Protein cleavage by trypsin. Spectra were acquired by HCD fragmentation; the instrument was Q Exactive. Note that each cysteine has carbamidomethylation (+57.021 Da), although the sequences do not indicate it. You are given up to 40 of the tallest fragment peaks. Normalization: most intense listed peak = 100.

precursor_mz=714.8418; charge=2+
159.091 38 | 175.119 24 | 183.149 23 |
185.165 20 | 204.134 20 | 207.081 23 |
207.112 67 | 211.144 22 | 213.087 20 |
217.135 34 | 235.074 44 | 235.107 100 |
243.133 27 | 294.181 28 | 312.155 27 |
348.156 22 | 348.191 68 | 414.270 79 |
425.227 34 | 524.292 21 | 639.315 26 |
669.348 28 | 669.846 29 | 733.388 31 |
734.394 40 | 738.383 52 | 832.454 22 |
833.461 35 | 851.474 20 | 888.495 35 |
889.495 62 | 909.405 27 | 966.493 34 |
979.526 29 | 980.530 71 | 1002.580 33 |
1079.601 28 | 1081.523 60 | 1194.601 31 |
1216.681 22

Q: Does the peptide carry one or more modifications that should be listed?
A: Yes. Modification entry: oxidation on M1.

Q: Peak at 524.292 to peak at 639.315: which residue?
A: Between the peaks lies a gap of 115.023, matching aspartate (D), for which the residue mass is 115.027.

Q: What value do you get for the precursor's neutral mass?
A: A neutral mass of 1427.669 Da follows from (m/z − 1.00728) × 2.

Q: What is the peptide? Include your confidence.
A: M[Oxidation]SLDDIVDVMFK
Est. probability: 0.99

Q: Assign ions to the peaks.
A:
y9: 1081.523
y6: 738.383
b2: 235.074
y7-H2O: 833.461
y8: 966.493
y10: 1194.601
y2: 294.181
y5: 639.315
a2: 207.081
b3: 348.156
y4: 524.292
y7: 851.474

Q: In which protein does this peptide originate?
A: Malonyl CoA-acyl carrier protein transacylase (fabD, O67041), residues 55 to 66.

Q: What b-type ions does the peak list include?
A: b2 and b3.

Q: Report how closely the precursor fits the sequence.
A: The m/z calculates to 714.8411, so the error is +1.0 ppm.